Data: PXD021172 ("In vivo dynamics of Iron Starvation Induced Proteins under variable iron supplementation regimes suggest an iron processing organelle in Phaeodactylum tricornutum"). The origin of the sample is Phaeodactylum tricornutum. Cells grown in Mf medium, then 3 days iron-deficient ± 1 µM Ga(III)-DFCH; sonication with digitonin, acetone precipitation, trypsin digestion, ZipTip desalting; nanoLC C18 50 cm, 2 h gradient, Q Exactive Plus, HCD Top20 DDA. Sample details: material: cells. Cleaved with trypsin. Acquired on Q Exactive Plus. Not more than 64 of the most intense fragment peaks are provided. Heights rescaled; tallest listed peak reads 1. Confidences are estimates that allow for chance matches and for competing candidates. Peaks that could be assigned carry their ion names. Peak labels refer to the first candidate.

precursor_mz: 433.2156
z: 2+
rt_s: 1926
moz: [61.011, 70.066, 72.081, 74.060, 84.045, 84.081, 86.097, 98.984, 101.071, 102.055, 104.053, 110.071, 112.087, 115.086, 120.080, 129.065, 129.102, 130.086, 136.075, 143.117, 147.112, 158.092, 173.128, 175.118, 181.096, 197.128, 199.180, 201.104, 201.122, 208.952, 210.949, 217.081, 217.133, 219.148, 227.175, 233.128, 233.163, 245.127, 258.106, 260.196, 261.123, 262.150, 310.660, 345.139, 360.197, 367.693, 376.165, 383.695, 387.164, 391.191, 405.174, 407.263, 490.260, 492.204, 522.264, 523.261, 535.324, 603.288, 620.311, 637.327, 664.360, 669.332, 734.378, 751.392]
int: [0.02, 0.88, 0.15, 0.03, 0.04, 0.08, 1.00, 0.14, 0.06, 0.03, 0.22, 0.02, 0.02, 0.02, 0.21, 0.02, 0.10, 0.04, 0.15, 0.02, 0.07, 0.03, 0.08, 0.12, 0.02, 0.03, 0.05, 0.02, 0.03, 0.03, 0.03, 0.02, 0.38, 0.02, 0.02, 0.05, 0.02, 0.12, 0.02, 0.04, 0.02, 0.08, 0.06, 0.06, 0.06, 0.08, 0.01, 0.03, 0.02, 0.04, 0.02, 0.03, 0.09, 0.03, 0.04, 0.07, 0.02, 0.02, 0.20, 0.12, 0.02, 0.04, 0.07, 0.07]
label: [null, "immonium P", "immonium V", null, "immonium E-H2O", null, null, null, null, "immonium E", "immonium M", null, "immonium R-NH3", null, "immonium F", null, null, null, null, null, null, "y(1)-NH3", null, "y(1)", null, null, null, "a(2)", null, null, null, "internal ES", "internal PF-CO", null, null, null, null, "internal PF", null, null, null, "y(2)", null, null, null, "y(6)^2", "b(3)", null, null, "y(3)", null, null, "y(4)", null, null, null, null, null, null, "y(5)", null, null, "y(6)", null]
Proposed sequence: MPFVESR
How sure: very strong
Elemental formula: C38H60N10O11S; Intensity explained: 48%; Cleavages seen: 6 of 6; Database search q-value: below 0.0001; Protein match: Aminomethyltransferase (GDCT, B7S451); Protein's organism: Phaeodactylum tricornutum; Precursor neutral mass: 864.417 Da; Stretches of unproven order: none